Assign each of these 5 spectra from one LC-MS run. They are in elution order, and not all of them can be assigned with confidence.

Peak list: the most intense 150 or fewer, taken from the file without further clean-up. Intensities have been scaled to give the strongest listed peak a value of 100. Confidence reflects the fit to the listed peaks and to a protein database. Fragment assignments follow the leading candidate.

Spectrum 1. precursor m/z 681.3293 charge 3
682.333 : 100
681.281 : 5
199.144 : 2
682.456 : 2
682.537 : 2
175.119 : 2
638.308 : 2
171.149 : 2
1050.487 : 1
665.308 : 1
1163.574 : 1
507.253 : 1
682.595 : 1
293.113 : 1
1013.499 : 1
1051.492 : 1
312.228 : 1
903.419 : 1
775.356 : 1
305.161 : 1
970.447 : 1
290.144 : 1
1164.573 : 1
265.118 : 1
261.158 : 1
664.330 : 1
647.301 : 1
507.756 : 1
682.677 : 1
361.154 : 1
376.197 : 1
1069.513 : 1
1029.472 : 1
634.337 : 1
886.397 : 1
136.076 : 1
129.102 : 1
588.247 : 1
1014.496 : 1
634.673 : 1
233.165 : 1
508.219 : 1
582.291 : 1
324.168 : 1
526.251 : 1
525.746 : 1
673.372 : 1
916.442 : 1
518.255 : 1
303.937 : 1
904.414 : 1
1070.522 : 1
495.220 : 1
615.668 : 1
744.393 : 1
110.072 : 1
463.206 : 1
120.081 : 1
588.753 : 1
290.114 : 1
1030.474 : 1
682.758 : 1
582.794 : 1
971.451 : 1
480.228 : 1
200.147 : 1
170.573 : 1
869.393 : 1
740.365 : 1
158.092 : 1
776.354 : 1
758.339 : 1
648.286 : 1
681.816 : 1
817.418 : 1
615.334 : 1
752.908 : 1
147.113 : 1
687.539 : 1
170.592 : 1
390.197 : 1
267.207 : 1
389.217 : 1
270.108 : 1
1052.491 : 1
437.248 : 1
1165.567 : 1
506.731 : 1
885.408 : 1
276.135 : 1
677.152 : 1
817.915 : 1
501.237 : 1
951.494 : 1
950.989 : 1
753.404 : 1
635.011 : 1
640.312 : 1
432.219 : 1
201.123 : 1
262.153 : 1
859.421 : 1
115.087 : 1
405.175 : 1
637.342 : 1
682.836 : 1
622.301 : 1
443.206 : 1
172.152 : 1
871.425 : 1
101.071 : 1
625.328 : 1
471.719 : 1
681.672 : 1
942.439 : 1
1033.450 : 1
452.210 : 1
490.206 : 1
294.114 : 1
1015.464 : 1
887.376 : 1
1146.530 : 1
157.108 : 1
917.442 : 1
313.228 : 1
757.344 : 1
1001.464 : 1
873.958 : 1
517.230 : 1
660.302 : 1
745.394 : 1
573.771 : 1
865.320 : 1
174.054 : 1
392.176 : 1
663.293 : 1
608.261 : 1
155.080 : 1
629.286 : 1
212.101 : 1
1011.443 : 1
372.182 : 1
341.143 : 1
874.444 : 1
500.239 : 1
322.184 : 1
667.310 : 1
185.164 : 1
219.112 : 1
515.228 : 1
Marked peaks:
101.071: immonium Q
157.108: y1-H2O
158.092: y1-NH3
175.119: y1
463.206: b8-NH3(2+)
471.719: b8(2+)
506.731: b9-NH3(2+)
507.253: y10(2+)
507.756: y10(2+) M+1
660.302: b5
673.372: y6
744.393: y7
745.394: y7 M+1
859.421: y8
916.442: y9
917.442: y9 M+1
942.439: b8
1011.443: b9-H2O
1013.499: y10
1014.496: y10 M+1
1029.472: b9
1030.474: b9 M+1
Candidate sequences: {"GW[Dioxidation]LRDPNASPGDAGEQAIR": "35%"}

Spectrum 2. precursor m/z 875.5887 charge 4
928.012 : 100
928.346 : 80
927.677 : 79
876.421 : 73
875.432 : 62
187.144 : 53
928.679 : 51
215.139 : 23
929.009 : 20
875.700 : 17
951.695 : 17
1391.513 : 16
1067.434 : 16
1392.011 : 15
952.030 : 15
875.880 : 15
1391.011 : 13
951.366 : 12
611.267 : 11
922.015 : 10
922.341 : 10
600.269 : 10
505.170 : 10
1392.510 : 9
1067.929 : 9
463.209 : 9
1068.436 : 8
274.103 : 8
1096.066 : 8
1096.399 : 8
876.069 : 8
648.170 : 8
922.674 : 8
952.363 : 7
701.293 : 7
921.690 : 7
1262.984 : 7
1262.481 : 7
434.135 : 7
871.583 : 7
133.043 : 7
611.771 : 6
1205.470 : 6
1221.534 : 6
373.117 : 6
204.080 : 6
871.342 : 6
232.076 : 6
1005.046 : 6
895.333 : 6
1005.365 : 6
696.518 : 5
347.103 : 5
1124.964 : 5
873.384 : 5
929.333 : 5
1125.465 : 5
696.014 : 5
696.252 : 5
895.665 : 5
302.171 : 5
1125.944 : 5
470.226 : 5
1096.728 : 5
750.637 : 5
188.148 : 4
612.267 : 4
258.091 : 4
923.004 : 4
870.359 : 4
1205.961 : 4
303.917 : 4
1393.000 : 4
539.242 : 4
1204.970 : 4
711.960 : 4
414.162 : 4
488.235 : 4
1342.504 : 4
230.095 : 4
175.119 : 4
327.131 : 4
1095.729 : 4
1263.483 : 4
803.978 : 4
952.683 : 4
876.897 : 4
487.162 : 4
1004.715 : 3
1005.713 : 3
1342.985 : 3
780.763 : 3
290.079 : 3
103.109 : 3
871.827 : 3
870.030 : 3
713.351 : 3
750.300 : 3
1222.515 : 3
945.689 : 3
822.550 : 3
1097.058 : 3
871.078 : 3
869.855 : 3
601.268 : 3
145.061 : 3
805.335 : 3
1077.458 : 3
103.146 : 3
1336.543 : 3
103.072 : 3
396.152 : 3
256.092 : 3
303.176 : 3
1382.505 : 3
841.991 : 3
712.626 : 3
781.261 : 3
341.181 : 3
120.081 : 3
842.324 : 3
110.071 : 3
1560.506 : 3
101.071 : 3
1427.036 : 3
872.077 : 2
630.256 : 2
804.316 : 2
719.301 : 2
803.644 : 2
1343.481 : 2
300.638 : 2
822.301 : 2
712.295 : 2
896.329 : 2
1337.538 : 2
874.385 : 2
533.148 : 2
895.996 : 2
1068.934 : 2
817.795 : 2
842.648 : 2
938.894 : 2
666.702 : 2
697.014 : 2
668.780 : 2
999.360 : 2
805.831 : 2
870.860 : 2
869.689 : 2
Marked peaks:
101.071: immonium Q
110.071: immonium H
120.081: immonium F
133.043: immonium C(cam)
145.061: internal-SG
175.119: y1
187.144: a2
188.148: a2 M+1
204.080: internal-C[Carbamidomethyl]A-CO
215.139: b2
230.095: internal-PC[Carbamidomethyl]-CO
232.076: internal-C[Carbamidomethyl]A
256.092: internal-SGE-H2O
258.091: internal-PC[Carbamidomethyl]
274.103: internal-SGE
290.079: internal-EC[Carbamidomethyl]
300.638: y4(2+)
302.171: b3
341.181: b4-H2O
347.103: internal-GEC[Carbamidomethyl]
373.117: internal-PC[Carbamidomethyl]D
434.135: internal-SGEC[Carbamidomethyl]
463.209: y3
470.226: b5-H2O
488.235: b5
533.148: internal-PC[Carbamidomethyl]DC[Carbamidomethyl]
539.242: y8(2+)
600.269: y4
601.268: y4 M+1
611.267: y10(2+)
611.771: y10(2+) M+1
630.256: b6-H2O
668.780: y11(2+)
701.293: b7-H2O
711.960: y18(3+)
712.295: y18(3+) M+1
712.626: y18(3+) M+2
713.351: y5
719.301: b7
750.300: y19(3+)
750.637: y19(3+) M+1
803.644: y20(3+)
803.978: y20(3+) M+1
804.316: y20(3+) M+2
805.335: y13(2+)
805.831: y13(2+) M+1
841.991: y21(3+)
842.324: y21(3+) M+1
869.855: y14(2+)
870.359: y14(2+) M+1
870.860: y14(2+) M+2
871.078: prec-H2O(4+)
871.342: prec-NH3(4+)
873.384: y6
874.385: y6 M+1
895.333: y22(3+)
895.665: y22(3+) M+1
895.996: y22(3+) M+2
896.329: y22(3+) M+3
927.677: y23(3+)
928.012: y23(3+) M+1
928.346: y23(3+) M+2
928.679: y23(3+) M+3
951.366: y24(3+)
951.695: y24(3+) M+1
952.030: y24(3+) M+2
952.363: y24(3+) M+3
1004.715: y25(3+)
1005.046: y25(3+) M+1
1067.434: y18(2+)
1067.929: y18(2+) M+1
1068.436: y18(2+) M+2
1068.934: y18(2+) M+3
1077.458: y8
1095.729: y28(3+)
1096.066: y28(3+) M+1
1096.399: y28(3+) M+2
1096.728: y28(3+) M+3
1124.964: y19(2+)
1125.465: y19(2+) M+1
1204.970: y20(2+)
1205.470: y20(2+) M+1
1221.534: y10
1262.481: y21(2+)
1262.984: y21(2+) M+1
1263.483: y21(2+) M+2
1336.543: y11
1337.538: y11 M+1
1342.504: y22(2+)
1382.505: y23-NH3(2+)
1391.011: y23(2+)
1391.513: y23(2+) M+1
1392.011: y23(2+) M+2
1392.510: y23(2+) M+3
Candidate sequences: {"TLSGEC[Carbamidomethyl]APC[Carbamidomethyl]DC[Carbamidomethyl]N[Deamidated]GNSHEC[Carbamidomethyl]LDGSGFC[Carbamidomethyl]LHC[Carbamidomethyl]QR": "95%"}
Theoretical neutral mass: 3498.3210 Da
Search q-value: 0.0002
Protein: Laminin subunit alpha-4 (Lama4, P97927)
Taxon: Mus musculus
Order not shown by the fragments: T1-L2, G4-E5, G13-H16, C18-L19, G21-S22, G23-F24, C28-Q29

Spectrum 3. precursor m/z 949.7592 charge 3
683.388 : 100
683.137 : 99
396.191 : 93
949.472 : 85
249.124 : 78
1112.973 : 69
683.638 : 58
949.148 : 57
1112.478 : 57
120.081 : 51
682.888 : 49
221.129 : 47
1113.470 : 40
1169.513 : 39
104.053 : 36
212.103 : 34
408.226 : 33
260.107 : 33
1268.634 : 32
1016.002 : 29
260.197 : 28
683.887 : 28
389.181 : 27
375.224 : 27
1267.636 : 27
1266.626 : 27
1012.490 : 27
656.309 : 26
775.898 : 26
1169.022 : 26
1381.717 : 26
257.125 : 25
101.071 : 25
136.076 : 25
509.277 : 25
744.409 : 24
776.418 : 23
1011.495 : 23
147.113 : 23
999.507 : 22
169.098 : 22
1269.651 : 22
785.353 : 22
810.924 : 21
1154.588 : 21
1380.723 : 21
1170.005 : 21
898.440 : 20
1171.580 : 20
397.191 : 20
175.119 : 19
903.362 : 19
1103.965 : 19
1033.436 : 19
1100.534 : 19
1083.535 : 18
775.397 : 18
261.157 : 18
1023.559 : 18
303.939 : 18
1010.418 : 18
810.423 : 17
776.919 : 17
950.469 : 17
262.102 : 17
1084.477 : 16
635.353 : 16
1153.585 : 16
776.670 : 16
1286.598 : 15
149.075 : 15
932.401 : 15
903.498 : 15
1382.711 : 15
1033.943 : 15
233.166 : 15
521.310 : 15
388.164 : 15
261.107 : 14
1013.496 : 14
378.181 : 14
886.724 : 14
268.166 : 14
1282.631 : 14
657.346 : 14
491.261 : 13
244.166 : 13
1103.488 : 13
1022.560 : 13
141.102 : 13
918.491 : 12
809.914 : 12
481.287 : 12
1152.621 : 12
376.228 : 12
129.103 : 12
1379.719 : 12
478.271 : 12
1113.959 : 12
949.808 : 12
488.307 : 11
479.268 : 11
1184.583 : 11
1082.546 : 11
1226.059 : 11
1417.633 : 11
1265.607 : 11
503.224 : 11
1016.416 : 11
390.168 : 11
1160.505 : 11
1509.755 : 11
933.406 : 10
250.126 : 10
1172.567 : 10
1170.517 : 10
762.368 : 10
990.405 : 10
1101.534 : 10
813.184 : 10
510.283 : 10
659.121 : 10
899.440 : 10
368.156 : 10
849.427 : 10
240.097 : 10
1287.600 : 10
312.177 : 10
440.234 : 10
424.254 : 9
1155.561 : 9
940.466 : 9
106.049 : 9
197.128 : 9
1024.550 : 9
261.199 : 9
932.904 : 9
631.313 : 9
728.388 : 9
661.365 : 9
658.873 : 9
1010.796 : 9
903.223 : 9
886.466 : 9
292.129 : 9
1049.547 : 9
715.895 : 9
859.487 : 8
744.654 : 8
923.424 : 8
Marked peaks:
101.071: immonium Q
104.053: immonium M
120.081: immonium F
175.119: y1
221.129: a2
249.124: b2
250.126: b2 M+1
312.177: y2
378.181: b3-H2O
396.191: b3
397.191: b3 M+1
408.226: internal-FFL
440.234: y3
491.261: b4-H2O
509.277: b4
510.283: b4 M+1
521.310: internal-FFLL
656.309: y5
661.365: b6-H2O
785.353: y6
898.440: y7
899.440: y7 M+1
932.401: y16(2+)
932.904: y16(2+) M+1
933.406: y16(2+) M+2
1033.436: y18(2+)
1033.943: y18(2+) M+1
1100.534: y9
1101.534: y9 M+1
1103.965: y20-NH3(2+)
1112.478: y20(2+)
1112.973: y20(2+) M+1
1113.470: y20(2+) M+2
1160.505: y21-NH3(2+)
1169.022: y21(2+)
1169.513: y21(2+) M+1
1170.005: y21(2+) M+2
1171.580: y10
1286.598: y11
1287.600: y11 M+1
1417.633: y12
Candidate sequences: {"TFFLLGTSDSTEEMDATTLESEQHR via the M+2 peak": "90%"}
Theoretical neutral mass: 2844.2760 Da
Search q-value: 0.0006
Protein: Beta-1,3-galactosyltransferase 5 (B3galt5, Q9JI67)
Taxon: Mus musculus
Order not shown by the fragments: T1-F2, G6-T7, S8-D9, S10-E13, S21-E22

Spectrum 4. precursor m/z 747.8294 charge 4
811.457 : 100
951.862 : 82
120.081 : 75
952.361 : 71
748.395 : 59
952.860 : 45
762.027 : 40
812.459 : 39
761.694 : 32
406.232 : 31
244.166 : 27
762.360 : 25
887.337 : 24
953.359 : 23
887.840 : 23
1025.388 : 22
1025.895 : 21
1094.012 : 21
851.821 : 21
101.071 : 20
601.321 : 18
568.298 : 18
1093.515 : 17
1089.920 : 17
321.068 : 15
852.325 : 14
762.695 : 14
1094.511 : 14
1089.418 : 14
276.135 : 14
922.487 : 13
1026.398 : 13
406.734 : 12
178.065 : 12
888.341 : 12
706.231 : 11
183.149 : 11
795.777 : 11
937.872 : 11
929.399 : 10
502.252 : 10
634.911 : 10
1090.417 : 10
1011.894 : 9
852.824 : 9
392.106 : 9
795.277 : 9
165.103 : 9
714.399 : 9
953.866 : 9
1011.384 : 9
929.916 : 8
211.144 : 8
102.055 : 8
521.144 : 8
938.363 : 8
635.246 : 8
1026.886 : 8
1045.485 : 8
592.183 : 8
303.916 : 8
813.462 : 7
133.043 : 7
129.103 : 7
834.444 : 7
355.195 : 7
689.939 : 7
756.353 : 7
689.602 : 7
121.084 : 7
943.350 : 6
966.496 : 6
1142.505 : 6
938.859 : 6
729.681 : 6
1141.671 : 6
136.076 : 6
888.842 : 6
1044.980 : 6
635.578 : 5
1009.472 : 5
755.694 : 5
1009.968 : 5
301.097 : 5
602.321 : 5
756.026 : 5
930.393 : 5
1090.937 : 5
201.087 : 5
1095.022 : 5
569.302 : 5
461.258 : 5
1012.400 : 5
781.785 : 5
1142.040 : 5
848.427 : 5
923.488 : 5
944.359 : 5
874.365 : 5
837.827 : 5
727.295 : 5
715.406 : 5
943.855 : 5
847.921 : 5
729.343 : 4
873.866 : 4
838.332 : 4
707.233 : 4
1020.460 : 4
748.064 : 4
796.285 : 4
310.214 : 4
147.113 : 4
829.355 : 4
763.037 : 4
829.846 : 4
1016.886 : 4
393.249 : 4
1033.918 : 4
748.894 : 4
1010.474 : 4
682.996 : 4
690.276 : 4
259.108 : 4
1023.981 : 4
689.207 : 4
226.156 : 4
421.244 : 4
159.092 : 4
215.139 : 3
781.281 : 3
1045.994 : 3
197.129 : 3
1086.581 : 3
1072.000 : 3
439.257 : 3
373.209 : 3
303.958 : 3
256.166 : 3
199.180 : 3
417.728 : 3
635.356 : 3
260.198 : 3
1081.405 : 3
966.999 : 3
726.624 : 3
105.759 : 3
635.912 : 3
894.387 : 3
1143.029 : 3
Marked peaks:
101.071: immonium Q
102.055: immonium E
120.081: immonium F
121.084: immonium F M+1
129.103: y1-H2O
133.043: a1
136.076: immonium Y
147.113: y1
183.149: internal-PL-CO
201.087: internal-AE
211.144: internal-PL
226.156: y2-H2O
244.166: y2
276.135: internal-FQ
310.214: internal-PLV
321.068: b2
355.195: y3-H2O
373.209: y3
392.106: b3
406.232: y7(2+)
406.734: y7(2+) M+1
439.257: internal-PLVE
461.258: y8-H2O(2+)
502.252: y4
521.144: b4
568.298: internal-PLVEE
569.302: internal-PLVEE M+1
592.183: b5
601.321: y5
602.321: y5 M+1
689.207: b6-NH3
706.231: b6
707.233: b6 M+1
714.399: y6
715.406: y6 M+1
811.457: y7
812.459: y7 M+1
813.462: y7 M+2
847.921: y15(2+)
848.427: y15(2+) M+1
922.487: y8-NH3
923.488: y8-NH3 M+1
1009.472: y17(2+)
1009.968: y17(2+) M+1
1010.474: y17(2+) M+2
1044.980: y18(2+)
1045.485: y18(2+) M+1
1045.994: y18(2+) M+2
1086.581: y9
1093.515: y19(2+)
1094.012: y19(2+) M+1
1094.511: y19(2+) M+2
1142.040: y20(2+)
Candidate sequences: {"C[Carbamidomethyl]C[Carbamidomethyl]AEANPPAC[Carbamidomethyl]YGTVLAEFQPLVEEPK with a calcium ion in place of two protons (+37.947 Da) (unlocalised)": "90%"}
Protein: Albumin (Alb, P07724)
Taxon: Mus musculus

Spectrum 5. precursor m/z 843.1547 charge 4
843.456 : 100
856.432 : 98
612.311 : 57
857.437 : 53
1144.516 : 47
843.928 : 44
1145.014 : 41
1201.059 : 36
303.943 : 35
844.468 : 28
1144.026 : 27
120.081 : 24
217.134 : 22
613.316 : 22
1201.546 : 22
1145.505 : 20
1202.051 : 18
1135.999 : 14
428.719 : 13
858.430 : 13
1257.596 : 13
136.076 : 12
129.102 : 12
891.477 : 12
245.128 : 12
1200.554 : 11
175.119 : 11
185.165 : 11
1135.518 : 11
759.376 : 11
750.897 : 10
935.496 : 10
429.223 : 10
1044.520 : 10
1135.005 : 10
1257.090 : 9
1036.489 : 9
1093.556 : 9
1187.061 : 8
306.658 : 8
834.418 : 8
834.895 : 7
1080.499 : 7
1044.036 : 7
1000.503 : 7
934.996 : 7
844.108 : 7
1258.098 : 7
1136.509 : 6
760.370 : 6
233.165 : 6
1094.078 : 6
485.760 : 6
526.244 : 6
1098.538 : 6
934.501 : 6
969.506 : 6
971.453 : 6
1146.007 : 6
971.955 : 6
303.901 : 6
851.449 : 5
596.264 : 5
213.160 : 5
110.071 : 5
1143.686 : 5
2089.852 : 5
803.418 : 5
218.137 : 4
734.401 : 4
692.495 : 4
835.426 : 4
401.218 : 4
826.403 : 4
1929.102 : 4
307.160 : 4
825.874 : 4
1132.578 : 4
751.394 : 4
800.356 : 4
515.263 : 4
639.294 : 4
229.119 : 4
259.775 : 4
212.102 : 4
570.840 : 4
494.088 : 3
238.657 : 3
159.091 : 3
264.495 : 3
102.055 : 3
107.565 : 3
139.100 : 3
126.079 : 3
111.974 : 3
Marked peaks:
102.055: immonium E
110.071: immonium H
120.081: immonium F
136.076: immonium Y
159.091: immonium W
175.119: y1
185.165: a2
212.102: internal-PN
213.160: b2
217.134: internal-PF-CO
218.137: internal-PF-CO M+1
245.128: internal-PF
306.658: y5(2+)
307.160: y5(2+) M+1
401.218: y3
428.719: y7(2+)
429.223: y7(2+) M+1
515.263: y4
612.311: y5
613.316: y5 M+1
759.376: y6
851.449: b7
856.432: y7
857.437: y7 M+1
969.506: y8
971.453: b16(2+)
971.955: b16(2+) M+1
1135.005: b19-H2O(2+)
1144.026: b19(2+)
1200.554: b20(2+)
1201.059: b20(2+) M+1
1257.090: b21(2+)
1257.596: b21(2+) M+1
1258.098: b21(2+) M+2
Candidate sequences: {"VIWDHLSTMYDMQALHESEILPFPNPER via the M+1 peak": "75%", "VIWDHLSTMYDMQ[Deamidated]ALHESEILPFPNPER": "10%"}
Protein: MRG/MORF4L-binding protein (Mrgbp, Q9DAT2)
Taxon: Mus musculus

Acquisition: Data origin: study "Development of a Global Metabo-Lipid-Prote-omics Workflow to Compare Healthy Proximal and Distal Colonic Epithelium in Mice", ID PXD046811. Organism of origin: Mus musculus. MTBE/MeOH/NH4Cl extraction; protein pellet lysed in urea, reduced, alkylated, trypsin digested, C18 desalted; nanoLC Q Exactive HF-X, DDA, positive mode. Sample conditions: genotype: wild type; health: healthy. Protease used: trypsin. MS2 spectra: HCD, acquired on Q Exactive HF-X.